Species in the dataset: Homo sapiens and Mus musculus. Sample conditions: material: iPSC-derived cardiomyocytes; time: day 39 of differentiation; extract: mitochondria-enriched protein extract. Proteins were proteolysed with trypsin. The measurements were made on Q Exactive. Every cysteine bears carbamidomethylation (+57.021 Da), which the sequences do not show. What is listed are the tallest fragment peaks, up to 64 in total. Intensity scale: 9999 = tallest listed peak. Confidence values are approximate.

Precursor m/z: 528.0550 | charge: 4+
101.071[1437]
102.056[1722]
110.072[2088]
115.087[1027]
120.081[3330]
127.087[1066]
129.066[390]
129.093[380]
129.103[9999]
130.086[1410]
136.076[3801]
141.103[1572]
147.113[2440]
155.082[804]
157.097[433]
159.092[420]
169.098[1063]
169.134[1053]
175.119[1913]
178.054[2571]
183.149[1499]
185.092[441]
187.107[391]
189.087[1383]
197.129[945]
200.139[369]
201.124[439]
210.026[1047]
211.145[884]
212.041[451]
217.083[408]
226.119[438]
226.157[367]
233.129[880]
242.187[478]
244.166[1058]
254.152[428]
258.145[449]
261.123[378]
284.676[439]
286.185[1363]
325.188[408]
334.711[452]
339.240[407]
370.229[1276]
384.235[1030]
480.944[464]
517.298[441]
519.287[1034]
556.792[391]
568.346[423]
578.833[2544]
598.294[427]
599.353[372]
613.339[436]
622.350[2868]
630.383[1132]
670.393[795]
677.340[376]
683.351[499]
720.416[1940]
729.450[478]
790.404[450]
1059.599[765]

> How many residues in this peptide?
Its length is 19 residues.

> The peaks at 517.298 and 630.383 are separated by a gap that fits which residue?
The gap is 113.085, which matches leucine or isoleucine (L/I), residue mass 113.084.

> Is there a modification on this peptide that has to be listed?
Nope.

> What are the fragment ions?
147.113: y1, 517.298: y4, 630.383: y5, 729.450: y6, 1059.599: y9, 578.833: y10 2+, 622.350: y11 2+, 720.416: y13 2+, 169.098: b2, 670.393: b6, 129.103: y1-H2O, 130.086: y1-NH3, 258.145: y2-H2O, 613.339: y11-H2O 2+, 197.129: b4-NH3 2+, 141.103: a2, 339.240: internal PLK, 599.353: internal PLKPY, 101.071: imm. Q, 102.056: imm. E, 136.076: imm. Y

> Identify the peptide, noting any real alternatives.
APLKPYPVSPSDKVLIQEK
Certainty: confident, 99%

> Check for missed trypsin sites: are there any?
1 found, after K13.

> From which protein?
Isoleucine--tRNA ligase, cytoplasmic (IARS1, P41252, Homo sapiens), residues 1039 to 1057.

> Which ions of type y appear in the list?
y1, y4, y5, y6, y9, y10, y11 and y13.

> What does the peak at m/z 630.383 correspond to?
That peak, m/z 630.383, is y5: the last 5 residues (LIQEK), charge 1+.